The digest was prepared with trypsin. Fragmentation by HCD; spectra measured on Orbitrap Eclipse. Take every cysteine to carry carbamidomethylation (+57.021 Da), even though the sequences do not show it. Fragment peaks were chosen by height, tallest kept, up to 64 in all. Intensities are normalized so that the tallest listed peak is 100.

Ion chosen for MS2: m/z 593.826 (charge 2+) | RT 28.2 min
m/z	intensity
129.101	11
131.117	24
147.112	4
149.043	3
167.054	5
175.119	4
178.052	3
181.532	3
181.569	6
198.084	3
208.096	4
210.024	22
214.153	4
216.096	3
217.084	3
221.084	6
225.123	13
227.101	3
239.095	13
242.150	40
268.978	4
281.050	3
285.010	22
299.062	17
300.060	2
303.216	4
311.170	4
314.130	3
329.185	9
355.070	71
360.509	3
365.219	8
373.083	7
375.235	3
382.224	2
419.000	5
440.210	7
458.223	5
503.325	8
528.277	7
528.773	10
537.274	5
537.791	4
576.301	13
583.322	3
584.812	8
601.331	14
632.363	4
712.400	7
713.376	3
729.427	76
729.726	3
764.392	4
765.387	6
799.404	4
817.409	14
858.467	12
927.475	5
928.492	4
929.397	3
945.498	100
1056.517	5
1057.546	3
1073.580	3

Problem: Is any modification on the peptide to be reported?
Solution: No, none to report.

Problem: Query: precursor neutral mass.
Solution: Evaluating 2 × (m/z − 1.00728) gives 1185.637 Da.

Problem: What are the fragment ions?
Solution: 129.10 = y1-18, 147.11 = y1, 214.15 = a2, 216.10 = int. QS, 217.08 = int. SE, 225.12 = b2-17, 227.10 = int. EP, 242.15 = b2, 303.22 = y2, 311.17 = b3-18, 329.19 = b3, 365.22 = y6(2+), 440.21 = b4-18, 458.22 = b4, 503.33 = y4, 528.28 = y9-18(2+), 528.77 = y9-17(2+), 537.27 = y9(2+), 583.32 = int. PESIR, 584.81 = precursor-18(2+), 632.36 = y5, 712.40 = y6-17, 729.43 = y6, 858.47 = y7, 927.48 = y8-18, 928.49 = y8-17, 945.50 = y8, 1056.52 = y9-17, 1073.58 = y9

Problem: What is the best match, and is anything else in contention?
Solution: LQSEPESIRK
Chance of being right: 0.99
Close rivals: none found